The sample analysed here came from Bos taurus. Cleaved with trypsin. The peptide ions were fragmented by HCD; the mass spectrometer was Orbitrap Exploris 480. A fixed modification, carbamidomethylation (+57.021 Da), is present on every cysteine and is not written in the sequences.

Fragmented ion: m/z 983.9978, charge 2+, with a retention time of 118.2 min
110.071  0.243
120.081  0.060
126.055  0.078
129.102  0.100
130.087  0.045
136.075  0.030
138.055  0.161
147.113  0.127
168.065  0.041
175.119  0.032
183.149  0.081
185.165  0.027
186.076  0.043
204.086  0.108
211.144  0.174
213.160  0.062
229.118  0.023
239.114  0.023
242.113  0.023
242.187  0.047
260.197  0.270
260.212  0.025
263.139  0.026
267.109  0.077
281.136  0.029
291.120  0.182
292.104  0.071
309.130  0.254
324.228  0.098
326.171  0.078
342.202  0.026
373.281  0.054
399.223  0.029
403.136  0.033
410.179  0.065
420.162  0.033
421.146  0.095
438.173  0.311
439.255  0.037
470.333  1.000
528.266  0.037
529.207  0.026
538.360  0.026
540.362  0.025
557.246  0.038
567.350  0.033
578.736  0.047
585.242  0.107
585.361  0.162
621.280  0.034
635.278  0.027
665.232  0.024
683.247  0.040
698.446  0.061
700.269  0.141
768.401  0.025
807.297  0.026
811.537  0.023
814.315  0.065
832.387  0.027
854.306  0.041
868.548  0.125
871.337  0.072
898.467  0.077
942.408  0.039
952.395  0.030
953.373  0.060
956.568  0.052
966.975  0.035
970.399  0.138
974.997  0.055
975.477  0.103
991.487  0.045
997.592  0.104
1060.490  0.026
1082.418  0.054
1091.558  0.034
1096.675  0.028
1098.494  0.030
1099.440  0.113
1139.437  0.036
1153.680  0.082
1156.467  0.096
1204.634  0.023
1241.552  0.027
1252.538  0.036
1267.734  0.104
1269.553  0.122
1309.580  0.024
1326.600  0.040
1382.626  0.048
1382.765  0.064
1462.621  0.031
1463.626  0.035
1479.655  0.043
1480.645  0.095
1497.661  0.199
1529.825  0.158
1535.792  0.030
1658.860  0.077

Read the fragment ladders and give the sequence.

The precursor's neutral mass is 1965.981 Da, given m/z 983.9978 and charge 2+.

y ladder, starting at 19.018 for water plus a proton, read from the C-terminus:
y1 147.113: +128.095 = K
y2 260.197: +113.084 = L/I
y3 373.281: +113.084 = L/I
y4 470.333: +97.052 = P
y5 585.361: +115.028 = D
y6 698.446: +113.085 = L/I
y7 811.537: +113.091 = L/I
y8 868.548: +57.011 = G
y9 997.592: +129.044 = E
y10 1096.675: +99.083 = V
y11 1153.680: +57.005 = G
y12 1267.734: +114.054 = N
y13 1382.765: +115.031 = D
y14 1529.825: +147.060 = F
y15 1658.860: +129.035 = E
Gap from the last y ion to MH+: 308.13 = a gap (residues unknown)

b fragments, read from the N-terminus, starting with one proton (1.007):
b(n) 309.130: +308.123 = a gap (residues unknown)
b(n) 438.173: +129.043 = E
b(n) 585.242: +147.069 = F
b(n) 700.269: +115.027 = D
b(n) 814.315: +114.046 = N
b(n) 871.337: +57.022 = G
b(n) 970.399: +99.062 = V
b(n) 1099.440: +129.041 = E
b(n) 1156.467: +57.027 = G
b(n) 1269.553: +113.086 = L/I
b(n) 1382.626: +113.073 = L/I
b(n) 1497.661: +115.035 = D

These steps get as far as (308.123 Da)EFDNGVEGLLDPLLK, leaving the gaps open. I and L are not distinguished.

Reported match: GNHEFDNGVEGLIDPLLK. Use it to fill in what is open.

- GNH: calculated 308.123, observed 308.123
Its calculated mass is 1965.980 Da, and the precursor gives 1965.981.

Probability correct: 99%
Annotated peaks: 147.11 is y1, 260.20 is y2, 373.28 is y3, 470.33 is y4, 585.36 is y5, 698.45 is y6, 811.54 is y7, 868.55 is y8, 997.59 is y9, 1096.68 is y10, 1153.68 is y11, 1267.73 is y12, 1382.77 is y13, 1529.83 is y14, 1658.86 is y15, 898.47 is y16^2, 309.13 is b3, 438.17 is b4, 585.24 is b5, 700.27 is b6, 814.32 is b7, 871.34 is b8, 970.40 is b9, 1099.44 is b10, 1156.47 is b11, 578.74 is b11^2, 1269.55 is b12, 635.28 is b12^2, 1382.63 is b13, 1497.66 is b14, 129.10 is y1-H2O, 130.09 is y1-NH3, 242.19 is y2-H2O, 567.35 is y5-H2O, 291.12 is b3-H2O, 292.10 is b3-NH3, 420.16 is b4-H2O, 421.15 is b4-NH3, 683.25 is b6-NH3, 854.31 is b8-NH3, 952.40 is b9-H2O, 953.37 is b9-NH3, 1082.42 is b10-NH3, 1139.44 is b11-NH3, 1252.54 is b12-NH3, 1479.66 is b14-H2O, 1480.65 is b14-NH3, 281.14 is a3, 410.18 is a4, 557.25 is a5, 942.41 is a9, 1241.55 is a12, 975.00 is precursor-H2O^2, 975.48 is precursor-NH3^2, 183.15 is PL-CO internal, 211.14 is PL internal, 229.12 is VE internal, 239.11 is HE-CO internal, 267.11 is HE internal, 324.23 is PLL internal, 326.17 is IDP internal, 342.20 is LID internal, 399.22 is VEGL internal, 439.26 is LIDP internal, 529.21 is HEFD internal, 110.07 is imm(H), 120.08 is imm(F)